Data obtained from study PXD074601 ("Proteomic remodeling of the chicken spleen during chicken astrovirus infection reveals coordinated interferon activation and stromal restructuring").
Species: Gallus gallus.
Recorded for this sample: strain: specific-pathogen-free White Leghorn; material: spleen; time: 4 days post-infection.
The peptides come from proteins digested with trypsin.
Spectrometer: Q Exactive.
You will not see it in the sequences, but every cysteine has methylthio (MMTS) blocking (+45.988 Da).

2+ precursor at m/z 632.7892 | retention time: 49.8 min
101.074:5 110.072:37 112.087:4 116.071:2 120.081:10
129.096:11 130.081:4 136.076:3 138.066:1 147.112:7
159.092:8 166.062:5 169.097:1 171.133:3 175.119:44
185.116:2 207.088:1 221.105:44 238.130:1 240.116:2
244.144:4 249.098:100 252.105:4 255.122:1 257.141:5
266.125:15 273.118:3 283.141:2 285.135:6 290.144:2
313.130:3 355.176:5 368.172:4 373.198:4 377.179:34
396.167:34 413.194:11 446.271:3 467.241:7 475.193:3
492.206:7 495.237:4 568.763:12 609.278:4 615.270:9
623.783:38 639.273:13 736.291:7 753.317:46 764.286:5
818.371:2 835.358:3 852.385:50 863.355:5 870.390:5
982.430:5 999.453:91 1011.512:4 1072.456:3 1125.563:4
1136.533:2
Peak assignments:
175.12  y1 +R
290.14  y2 +D
377.18  y3 +S
492.21  y4 +D
639.27  y5 +F
753.32  y6 +N
852.39  y7 +V
999.45  y8 +F
568.76  y9^2 +H
266.13  b2 +QH
413.19  b3 +F
273.12  y2-NH3
736.29  y6-NH3
835.36  y7-NH3
982.43  y8-NH3
249.10  b2-NH3
396.17  b3-NH3
495.24  b4-NH3
609.28  b5-NH3
870.39  b7-H2O
1072.46  b9-H2O
238.13  a2
623.78  p-H2O^2
257.14  internal-HF-CO
285.14  internal-HF
110.07  imm. H
112.09  imm. R-NH3
120.08  imm. F
Best match: QHFVNFDSDR
How sure: firm
Modifications: none | Calculated monoisotopic mass: 1263.5632 Da | Cleavages seen: 9 of 9